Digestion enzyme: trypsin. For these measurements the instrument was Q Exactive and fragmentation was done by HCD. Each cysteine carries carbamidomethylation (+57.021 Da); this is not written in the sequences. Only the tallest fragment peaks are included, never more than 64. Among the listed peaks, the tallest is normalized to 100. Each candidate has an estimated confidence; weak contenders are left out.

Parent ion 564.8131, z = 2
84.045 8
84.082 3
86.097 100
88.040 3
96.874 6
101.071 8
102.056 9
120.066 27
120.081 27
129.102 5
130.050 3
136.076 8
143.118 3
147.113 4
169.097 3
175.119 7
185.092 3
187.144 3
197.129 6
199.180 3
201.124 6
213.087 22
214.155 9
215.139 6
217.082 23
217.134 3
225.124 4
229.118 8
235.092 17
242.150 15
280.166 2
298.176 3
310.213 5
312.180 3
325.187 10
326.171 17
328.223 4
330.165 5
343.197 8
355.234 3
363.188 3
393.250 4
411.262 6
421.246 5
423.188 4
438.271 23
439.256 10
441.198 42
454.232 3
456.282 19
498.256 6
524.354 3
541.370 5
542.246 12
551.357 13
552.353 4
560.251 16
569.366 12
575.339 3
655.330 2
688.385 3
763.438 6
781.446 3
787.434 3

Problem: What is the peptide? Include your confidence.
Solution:
1. QLTLIPDLDT | 0.99

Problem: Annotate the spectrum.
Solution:
| m/z | ion |
|---|---|
| 84.045 | immonium Q-NH3 |
| 86.097 | immonium L/I |
| 88.040 | immonium D |
| 101.071 | a1 |
| 102.056 | y1-H2O |
| 120.066 | y1 |
| 185.092 | int. PD-CO |
| 187.144 | int. LT-CO |
| 197.129 | int. LT-H2O |
| 201.124 | int. DL-CO |
| 213.087 | int. PD |
| 214.155 | a2 |
| 215.139 | int. LT |
| 217.082 | y2-H2O |
| 225.124 | b2-NH3 |
| 229.118 | int. DL |
| 235.092 | y2 |
| 242.150 | b2 |
| 310.213 | int. LTL-H2O |
| 325.187 | b3-H2O |
| 326.171 | b3-NH3 |
| 328.223 | int. LTL |
| 330.165 | y3-H2O |
| 343.197 | b3 |
| 438.271 | b4-H2O |
| 439.256 | b4-NH3 |
| 441.198 | int. PDLD |
| 456.282 | b4 |
| 541.370 | a5 |
| 542.246 | y5-H2O |
| 551.357 | b5-H2O |
| 560.251 | y5 |
| 569.366 | b5 |
| 655.330 | y6-H2O |
| 763.438 | b7-H2O |
| 781.446 | b7 |